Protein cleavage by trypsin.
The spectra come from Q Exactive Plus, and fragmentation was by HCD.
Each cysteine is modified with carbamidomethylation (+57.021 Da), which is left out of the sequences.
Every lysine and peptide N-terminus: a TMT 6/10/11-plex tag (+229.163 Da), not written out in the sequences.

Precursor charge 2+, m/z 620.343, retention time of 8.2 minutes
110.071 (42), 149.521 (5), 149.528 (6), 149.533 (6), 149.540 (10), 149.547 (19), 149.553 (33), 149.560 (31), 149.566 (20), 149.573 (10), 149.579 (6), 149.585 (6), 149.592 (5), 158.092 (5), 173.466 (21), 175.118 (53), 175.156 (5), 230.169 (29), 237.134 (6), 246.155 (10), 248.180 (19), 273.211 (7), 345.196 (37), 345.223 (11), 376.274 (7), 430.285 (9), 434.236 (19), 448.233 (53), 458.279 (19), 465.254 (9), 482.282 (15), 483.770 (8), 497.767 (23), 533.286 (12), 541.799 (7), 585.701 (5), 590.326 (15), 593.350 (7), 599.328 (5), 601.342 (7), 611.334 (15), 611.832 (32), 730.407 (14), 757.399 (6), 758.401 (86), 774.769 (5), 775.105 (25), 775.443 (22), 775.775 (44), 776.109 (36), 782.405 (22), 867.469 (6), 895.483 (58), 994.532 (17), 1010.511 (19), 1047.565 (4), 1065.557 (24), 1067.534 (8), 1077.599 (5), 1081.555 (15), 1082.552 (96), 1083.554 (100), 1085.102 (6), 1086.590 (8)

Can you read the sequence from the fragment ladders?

The precursor's neutral mass is 1238.671 Da, given m/z 620.343 and charge 2+.

y-ion series, C-terminus onward, starting at 19.018 (water plus a proton):
y1 175.118: +156.100 = R
y2 246.155: +71.037 = A
y3 345.223: +99.068 = V
y4 482.282: +137.059 = H
y6 782.405: +300.123 = possibly H + Y, or N + W
y7 895.483: +113.078 = L/I
Intact peptide (MH+) less the final y ion: 344.20 = D with the terminal +229.16

b ladder, starting at 1.007 for a proton, read from the N-terminus:
b1 345.196: +344.189 = D with the terminal +229.16
b2 458.279: +113.083 = L/I
b4 758.401: +300.122 = possibly H + Y, or N + W
b6 994.532: +236.131 = possibly H + V
b7 1065.557: +71.025 = A
Taking water and the last b ion from MH+ leaves 156.11 = R

Together the steps give DL<300.122>HVAR, with each open stretch written as its mass. Read L as L or I.

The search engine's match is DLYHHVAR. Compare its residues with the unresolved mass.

- YH: calculated 300.122, observed 300.122
Total: 1238.672 Da calculated, 1238.671 Da from the precursor.

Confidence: 99%
Fragment matches:
175.12 → y1+
246.16 → y2+
345.22 → y3+
482.28 → y4+
782.41 → y6+
895.48 → y7+
345.20 → b1+
458.28 → b2+
758.40 → b4+
448.23 → b5++
994.53 → b6+
497.77 → b6++
1065.56 → b7+
533.29 → b7++
158.09 → y1-NH3+
465.25 → y4-NH3+
430.29 → a2+
593.35 → a3+
730.41 → a4+
611.33 → precursor-H2O++
611.83 → precursor-NH3++
237.13 → int(HV)
110.07 → immonium H
230.17 → intact tag